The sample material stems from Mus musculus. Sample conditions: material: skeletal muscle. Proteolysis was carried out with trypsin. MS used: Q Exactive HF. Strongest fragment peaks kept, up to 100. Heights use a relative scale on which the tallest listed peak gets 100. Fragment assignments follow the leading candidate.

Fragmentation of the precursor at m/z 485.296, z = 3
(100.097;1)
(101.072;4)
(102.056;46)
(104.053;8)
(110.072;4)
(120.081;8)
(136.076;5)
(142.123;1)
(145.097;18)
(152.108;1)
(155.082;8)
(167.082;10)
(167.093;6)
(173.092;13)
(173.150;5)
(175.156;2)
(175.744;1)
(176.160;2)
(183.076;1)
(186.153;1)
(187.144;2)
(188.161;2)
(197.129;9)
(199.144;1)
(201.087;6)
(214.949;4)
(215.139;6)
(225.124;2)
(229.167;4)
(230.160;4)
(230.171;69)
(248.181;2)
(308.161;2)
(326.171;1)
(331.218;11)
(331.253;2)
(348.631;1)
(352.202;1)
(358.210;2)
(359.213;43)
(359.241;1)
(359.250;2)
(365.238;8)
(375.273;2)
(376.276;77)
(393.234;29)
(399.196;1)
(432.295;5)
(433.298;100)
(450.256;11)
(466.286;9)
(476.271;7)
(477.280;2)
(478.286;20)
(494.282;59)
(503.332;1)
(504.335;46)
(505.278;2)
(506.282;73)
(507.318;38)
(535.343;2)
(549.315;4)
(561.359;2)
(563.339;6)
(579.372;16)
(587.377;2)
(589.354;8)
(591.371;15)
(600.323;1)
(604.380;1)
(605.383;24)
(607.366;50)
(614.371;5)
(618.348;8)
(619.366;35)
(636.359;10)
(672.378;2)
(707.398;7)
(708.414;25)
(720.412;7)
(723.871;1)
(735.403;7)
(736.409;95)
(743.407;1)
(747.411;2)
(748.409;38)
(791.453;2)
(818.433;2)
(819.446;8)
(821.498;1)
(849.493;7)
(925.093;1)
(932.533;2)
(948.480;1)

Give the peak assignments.
102.056 (imm(E)), 136.076 (imm(Y)), 145.097 (TA-CO internal), 155.082 (TA-H2O internal), 173.092 (TA internal), 187.144 (TL-CO internal), 197.129 (TL-H2O internal), 215.139 (TL internal), 230.171 (cleaved tag), 359.250 (y1-NH3), 365.238 (a1), 376.276 (y1), 393.234 (b1), 433.298 (y2), 466.286 (a2), 476.271 (b2-H2O), 494.282 (b2), 504.335 (y3), 579.372 (a3), 587.377 (y4-H2O), 589.354 (b3-H2O), 605.383 (y4), 607.366 (b3), 708.414 (a4), 736.409 (b4), 821.498 (a5), 849.493 (b5), 932.533 (b6-H2O)

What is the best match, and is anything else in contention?
1) (tmt)-YTLEITAGK(tmt), probability 0.99